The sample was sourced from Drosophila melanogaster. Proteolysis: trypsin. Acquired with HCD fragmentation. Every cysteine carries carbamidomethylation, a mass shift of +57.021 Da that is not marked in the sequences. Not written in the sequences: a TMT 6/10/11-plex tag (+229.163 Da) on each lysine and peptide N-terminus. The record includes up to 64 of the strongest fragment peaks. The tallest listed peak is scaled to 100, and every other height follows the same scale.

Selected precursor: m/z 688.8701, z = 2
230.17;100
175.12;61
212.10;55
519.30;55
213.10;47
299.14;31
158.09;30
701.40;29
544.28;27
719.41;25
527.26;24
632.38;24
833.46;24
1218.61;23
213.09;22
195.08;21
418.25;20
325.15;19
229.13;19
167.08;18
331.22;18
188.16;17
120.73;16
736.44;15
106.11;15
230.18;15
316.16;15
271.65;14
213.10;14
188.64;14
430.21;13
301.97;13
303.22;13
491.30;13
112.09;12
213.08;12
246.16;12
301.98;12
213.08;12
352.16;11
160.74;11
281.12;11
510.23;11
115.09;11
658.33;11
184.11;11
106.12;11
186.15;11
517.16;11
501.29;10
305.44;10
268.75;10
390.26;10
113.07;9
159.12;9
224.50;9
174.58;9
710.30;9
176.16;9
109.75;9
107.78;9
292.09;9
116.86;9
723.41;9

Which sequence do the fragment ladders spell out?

The precursor at m/z 688.8701 with charge 2+ has a neutral mass of 1375.726 Da.

The y-ion series, read from the C-terminus, with a start of 19.018 (water plus a proton):
y1 175.12: +156.10 = R
y2 246.16: +71.04 = A
y? 544.28: +298.12 = an unresolved gap
y? 658.33: +114.05 = N
Taking the last y ion from MH+ leaves 718.40 = an unresolved gap

The b ions, taken from the N-terminus, build up from a proton (1.007):
b1 331.22: +330.21 = T with the terminal +229.16
b2 418.25: +87.03 = S
b3 519.30: +101.05 = T
b4 632.38: +113.08 = L/I
b5 719.41: +87.03 = S
b6 833.46: +114.05 = N

Combined: TSTLSN{298.12}AR. These steps give only the mass of each gap. L stands for leucine or isoleucine, which have the same mass.

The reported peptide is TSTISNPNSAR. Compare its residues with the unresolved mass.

298.12 Da is PNS, whose residues add up to 298.128.
Its calculated mass is 1375.726 Da, and the precursor gives 1375.726.

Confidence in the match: very strong, 99%
Fragment assignments:
y1: 175.12
y2: 246.16
y5: 544.28
y6: 658.33
b1: 331.22
b2: 418.25
b3: 519.30
b4: 632.38
b5: 719.41
b6: 833.46
y1-17: 158.09
y2-17: 229.13
y3-17: 316.16
y4-17: 430.21
y5-17: 527.26
b3-18: 501.29
b5-18: 701.40
a1: 303.22
a2: 390.26
a3: 491.30
int. SNP-18: 281.12
int. SNP: 299.14
imm R-17: 112.09
cleaved tag: 230.17